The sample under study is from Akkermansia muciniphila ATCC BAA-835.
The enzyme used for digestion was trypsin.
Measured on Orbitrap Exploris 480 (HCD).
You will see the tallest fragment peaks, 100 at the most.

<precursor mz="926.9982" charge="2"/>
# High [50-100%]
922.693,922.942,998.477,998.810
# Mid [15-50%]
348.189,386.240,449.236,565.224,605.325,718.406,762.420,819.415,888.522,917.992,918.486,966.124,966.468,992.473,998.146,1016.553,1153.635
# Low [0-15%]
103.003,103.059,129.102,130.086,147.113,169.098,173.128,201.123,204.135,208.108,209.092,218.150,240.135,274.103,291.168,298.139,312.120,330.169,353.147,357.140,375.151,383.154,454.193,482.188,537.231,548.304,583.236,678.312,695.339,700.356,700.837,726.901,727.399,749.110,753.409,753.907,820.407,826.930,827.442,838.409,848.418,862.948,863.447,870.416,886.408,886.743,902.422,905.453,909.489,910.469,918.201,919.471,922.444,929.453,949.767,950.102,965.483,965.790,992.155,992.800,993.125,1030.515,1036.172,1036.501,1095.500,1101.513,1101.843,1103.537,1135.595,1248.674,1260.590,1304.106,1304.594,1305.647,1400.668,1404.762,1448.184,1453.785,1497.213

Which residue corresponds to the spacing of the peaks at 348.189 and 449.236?
Gap of 101.047 observed, consistent with residue mass 101.048 for threonine (T).

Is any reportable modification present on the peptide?
No.

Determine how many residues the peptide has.
The peptide is 19 residues long.

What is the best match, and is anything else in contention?
SLEAGNKHQGLLGVTGSGK
Confidence: firm

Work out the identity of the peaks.
129.102 y1-H2O | 130.086 y1-NH3 | 147.113 y1 | 173.128 a2 | 201.123 b2 | 204.135 y2 | 291.168 y3 | 330.169 b3 | 348.189 y4 | 449.236 y5 | 548.304 y6 | 605.325 y7 | 700.356 b7 | 718.406 y8 | 726.901 y15 2+ | 727.399 y15 2+ iso1 | 753.409 b15 2+ | 753.907 y16-NH3 2+ | 762.420 y16 2+ | 819.415 b8-H2O | 820.407 b8-NH3 | 826.930 y17 2+ | 888.522 y10 | 917.992 parent-H2O 2+ | 918.486 parent-NH3 2+ | 965.483 b9 | 1135.595 b11 | 1153.635 y12 | 1248.674 b12 | 1404.762 b14

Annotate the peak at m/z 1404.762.
At m/z 1404.762 the ion is b14, which denotes the first 14 residues (SLEAGNKHQGLLGV), charge 1+.

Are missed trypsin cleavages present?
1, on the C-terminal side of K7.